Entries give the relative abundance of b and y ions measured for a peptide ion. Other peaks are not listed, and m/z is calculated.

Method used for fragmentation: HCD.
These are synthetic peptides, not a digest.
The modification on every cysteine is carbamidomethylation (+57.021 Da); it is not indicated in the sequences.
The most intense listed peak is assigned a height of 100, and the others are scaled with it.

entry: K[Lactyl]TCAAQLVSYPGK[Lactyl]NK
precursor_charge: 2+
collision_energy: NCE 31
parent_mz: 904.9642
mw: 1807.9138
mz_array: [1347.73, 1276.69, 1205.65, 1194.58, 1077.59, 1031.52, 964.51, 944.49, 865.44, 778.41, 674.83, 615.35, 604.28, 597.79, 533.24, 518.29, 472.75, 462.20, 461.27, 302.17, 261.16, 147.11]
intensity_array: [3.8, 11.1, 7.1, 0.4, 12.8, 0.3, 30.6, 7.6, 37.8, 14.4, 6.4, 100.0, 1.2, 0.7, 5.1, 5.7, 1.6, 0.6, 6.5, 18.2, 6.6, 9.0]
assignment: ["y12", "y11", "y10", "b10", "y9", "b9", "y8", "b8", "y7", "y6", "b12++", "y5", "b5", "b10++", "b4", "y4", "b8++", "b3", "y3", "b2", "y2", "y1"]

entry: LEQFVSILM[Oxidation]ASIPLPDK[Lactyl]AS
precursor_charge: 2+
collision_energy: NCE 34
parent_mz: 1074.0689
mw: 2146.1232
mz_array: [799.42, 617.33, 589.28, 518.26, 377.20, 371.19, 243.13]
intensity_array: [43.5, 14.3, 100.0, 14.4, 14.9, 22.0, 15.4]
assignment: ["y7", "b5", "y5", "b4", "y3", "b3", "b2"]

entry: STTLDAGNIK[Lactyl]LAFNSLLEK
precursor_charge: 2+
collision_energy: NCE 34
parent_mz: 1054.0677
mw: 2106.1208
mz_array: [1704.92, 1589.89, 1518.85, 1461.83, 1347.79, 1234.70, 1034.59, 921.50, 873.43, 850.47, 760.35, 703.40, 646.30, 629.34, 589.36, 518.25, 502.32, 403.22, 389.24, 290.13, 276.16, 189.09, 147.11]
intensity_array: [18.5, 16.2, 43.5, 13.2, 27.6, 100.0, 68.2, 87.8, 15.8, 64.7, 5.9, 48.0, 9.3, 6.6, 37.5, 18.6, 31.5, 5.8, 43.3, 26.1, 26.0, 13.7, 21.4]
assignment: ["y15", "y14", "y13", "y12", "y11", "y10", "y9", "y8", "b9", "y7", "b8", "y6", "b7", "b12++", "y5", "b5", "y4", "b4", "y3", "b3", "y2", "b2", "y1"]

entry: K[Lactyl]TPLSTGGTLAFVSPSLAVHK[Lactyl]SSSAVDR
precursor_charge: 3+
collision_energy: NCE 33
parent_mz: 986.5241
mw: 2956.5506
mz_array: [1858.97, 1711.90, 1612.83, 1525.80, 1428.74, 1341.71, 1328.70, 1228.63, 1223.63, 1206.14, 1157.59, 1129.59, 1101.08, 1058.52, 1022.05, 965.51, 929.99, 921.46, 856.45, 806.92, 763.40, 721.35, 671.36, 634.32, 599.34, 579.30, 547.28, 529.76, 512.31, 399.22, 389.21, 302.17, 175.12]
intensity_array: [33.3, 30.2, 82.8, 100.0, 22.8, 13.1, 35.8, 53.1, 28.1, 16.8, 44.7, 17.8, 19.6, 88.8, 14.2, 72.9, 39.7, 57.3, 44.2, 77.8, 51.1, 47.7, 11.1, 21.5, 9.7, 18.0, 14.8, 10.7, 17.3, 22.4, 12.4, 47.8, 50.1]
assignment: ["y17", "y16", "y15", "y14", "y13", "y12", "y26++", "y11", "y24++", "b23++", "y10", "y22++", "y21++", "y9", "y19++", "y18++", "y17++", "y8", "y16++", "y15++", "y14++", "y7", "y12++", "y6", "b5", "y10++", "y5", "y9++", "b4", "b3", "y3", "b2", "y1"]

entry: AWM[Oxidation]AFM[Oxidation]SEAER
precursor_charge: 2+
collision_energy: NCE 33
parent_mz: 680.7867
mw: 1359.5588
mz_array: [1103.45, 956.41, 885.38, 738.31, 623.26, 591.27, 552.23, 504.24, 476.20, 443.19, 405.16, 375.20, 304.16, 258.12, 175.12]
intensity_array: [41.8, 100.0, 54.2, 42.9, 6.1, 56.9, 4.3, 12.0, 12.2, 8.5, 52.2, 33.9, 16.9, 74.3, 68.9]
assignment: ["y9", "y8", "y7", "y6", "b5", "y5", "y9++", "y4", "b4", "y7++", "b3", "y3", "y2", "b2", "y1"]

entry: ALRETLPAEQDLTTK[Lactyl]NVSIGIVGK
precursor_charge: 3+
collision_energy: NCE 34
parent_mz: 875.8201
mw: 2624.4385
mz_array: [1539.80, 1438.75, 1337.71, 1288.75, 1224.62, 1187.70, 1109.59, 1086.65, 981.54, 886.54, 852.49, 781.46, 772.49, 684.40, 673.42, 612.81, 586.39, 571.32, 491.27, 473.31, 470.27, 426.75, 416.29, 341.23, 303.20, 204.13, 185.13, 147.11]
intensity_array: [12.7, 8.4, 9.8, 16.6, 61.2, 17.4, 11.6, 14.5, 47.3, 28.4, 31.1, 4.0, 14.1, 100.0, 40.4, 7.6, 18.9, 8.4, 3.7, 44.6, 4.4, 4.7, 8.9, 8.0, 60.4, 61.5, 8.6, 26.6]
assignment: ["b14", "b13", "b12", "y12", "b11", "y11", "b10", "y10", "b9", "y9", "b8", "b7", "y8", "b6", "y7", "b11++", "y6", "b5", "b9++", "y5", "b4", "b8++", "y4", "b3", "y3", "y2", "b2", "y1"]

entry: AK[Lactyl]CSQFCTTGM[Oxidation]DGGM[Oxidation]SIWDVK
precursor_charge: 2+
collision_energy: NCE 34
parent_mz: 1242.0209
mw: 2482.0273
mz_array: [1529.66, 1123.51, 1008.48, 747.40, 547.29, 361.21, 272.16, 246.18, 147.11]
intensity_array: [11.9, 13.5, 15.6, 15.7, 66.1, 38.9, 100.0, 46.9, 39.1]
assignment: ["y14", "y10", "y9", "y6", "y4", "y3", "b2", "y2", "y1"]